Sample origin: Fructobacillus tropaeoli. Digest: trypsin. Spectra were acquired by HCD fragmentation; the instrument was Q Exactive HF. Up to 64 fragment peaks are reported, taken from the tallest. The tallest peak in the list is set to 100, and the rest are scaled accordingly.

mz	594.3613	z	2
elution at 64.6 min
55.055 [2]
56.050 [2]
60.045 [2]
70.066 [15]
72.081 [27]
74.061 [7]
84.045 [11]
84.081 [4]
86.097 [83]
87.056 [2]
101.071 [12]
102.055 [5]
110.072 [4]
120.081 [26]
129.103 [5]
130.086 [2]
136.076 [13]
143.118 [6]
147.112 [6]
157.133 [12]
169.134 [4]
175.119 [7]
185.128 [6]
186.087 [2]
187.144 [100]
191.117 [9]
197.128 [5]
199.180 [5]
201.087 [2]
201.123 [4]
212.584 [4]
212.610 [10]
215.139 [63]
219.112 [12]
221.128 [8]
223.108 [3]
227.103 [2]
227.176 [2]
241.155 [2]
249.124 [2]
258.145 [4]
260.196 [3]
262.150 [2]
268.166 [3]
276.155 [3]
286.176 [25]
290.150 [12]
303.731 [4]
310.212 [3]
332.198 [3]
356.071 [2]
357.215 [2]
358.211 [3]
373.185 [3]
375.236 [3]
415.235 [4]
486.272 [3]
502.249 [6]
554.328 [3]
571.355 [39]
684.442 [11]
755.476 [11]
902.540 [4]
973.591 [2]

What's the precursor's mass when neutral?
First m/z − 1.00728, then × 2: 1186.708 Da.

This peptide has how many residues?
Number of residues: 11.

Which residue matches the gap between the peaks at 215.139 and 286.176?
A gap of 71.037 fits alanine (A), residue mass 71.037.

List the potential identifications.
TLAFALPVLSR - 99%

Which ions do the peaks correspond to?
60.045 immonium S; 70.066 immonium P; 72.081 immonium V; 74.061 a1; 86.097 immonium L/I; 120.081 immonium F; 157.133 internal-LA-CO; 175.119 y1; 185.128 internal-LA; 187.144 a2; 191.117 internal-AF-CO; 197.128 b2-H2O; 201.123 internal-LS; 215.139 b2; 219.112 internal-AF; 262.150 y2; 268.166 b3-H2O; 286.176 b3; 290.150 internal-AFA; 310.212 internal-LPV; 332.198 internal-LAF; 358.211 y3-NH3; 375.236 y3; 415.235 b4-H2O; 486.272 b5-H2O; 554.328 y5-NH3; 571.355 y5; 684.442 y6; 755.476 y7; 902.540 y8; 973.591 y9

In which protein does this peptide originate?
Superfamily II DNA and RNA helicase (SrmB) (R53137_KAKDMLNK_01296, A0ABM9MZA0), residues 45 to 55; the same sequence is also encoded elsewhere (other genes: 1).

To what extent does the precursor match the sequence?
+0.5 ppm, based on a calculated m/z of 594.3610.

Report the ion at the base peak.
The peak at m/z 187.144 belongs to a2, i.e. the first 2 residues (TL), charge 1+, minus CO.

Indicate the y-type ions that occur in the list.
y1, y2, y3, y5, y6, y7, y8 and y9.